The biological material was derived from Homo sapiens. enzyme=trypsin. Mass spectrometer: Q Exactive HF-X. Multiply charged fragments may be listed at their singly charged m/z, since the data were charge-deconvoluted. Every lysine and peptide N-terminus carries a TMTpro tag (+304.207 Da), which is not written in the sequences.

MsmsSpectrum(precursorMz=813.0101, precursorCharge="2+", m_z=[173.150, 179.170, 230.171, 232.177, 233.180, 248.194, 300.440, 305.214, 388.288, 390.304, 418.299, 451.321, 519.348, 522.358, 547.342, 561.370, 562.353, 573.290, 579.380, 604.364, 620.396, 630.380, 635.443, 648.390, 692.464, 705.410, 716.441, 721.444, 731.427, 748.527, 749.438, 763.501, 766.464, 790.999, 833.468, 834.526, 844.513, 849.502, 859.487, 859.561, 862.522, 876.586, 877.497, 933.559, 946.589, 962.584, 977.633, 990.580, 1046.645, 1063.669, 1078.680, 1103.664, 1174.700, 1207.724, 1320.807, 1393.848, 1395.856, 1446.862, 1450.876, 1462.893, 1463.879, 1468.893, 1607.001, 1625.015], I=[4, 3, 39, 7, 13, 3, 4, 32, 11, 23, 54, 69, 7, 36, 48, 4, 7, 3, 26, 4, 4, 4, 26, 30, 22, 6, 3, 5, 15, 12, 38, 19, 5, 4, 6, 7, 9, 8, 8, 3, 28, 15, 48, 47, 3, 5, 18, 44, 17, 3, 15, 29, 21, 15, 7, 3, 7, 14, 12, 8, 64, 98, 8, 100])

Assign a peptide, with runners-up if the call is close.
LETTLALQK (0.90)

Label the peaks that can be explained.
{"305.214": "intact tag", "390.304": "a1", "418.299": "b1", "451.321": "y1", "519.348": "a2", "547.342": "b2", "561.370": "y2-18", "562.353": "y2-17", "579.380": "y2", "604.364": "y8^2", "620.396": "a3", "630.380": "b3-18", "648.390": "b3", "692.464": "y3", "721.444": "a4", "731.427": "b4-18", "749.438": "b4", "763.501": "y4", "834.526": "a5", "844.513": "b5-18", "859.561": "y5-17", "862.522": "b5", "876.586": "y5", "933.559": "b6", "977.633": "y6", "1046.645": "b7", "1078.680": "y7", "1174.700": "b8", "1207.724": "y8", "1625.015": "prec"}

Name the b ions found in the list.
b1, b2, b3, b4, b5, b6, b7 and b8.

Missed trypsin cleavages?
Zero missed sites.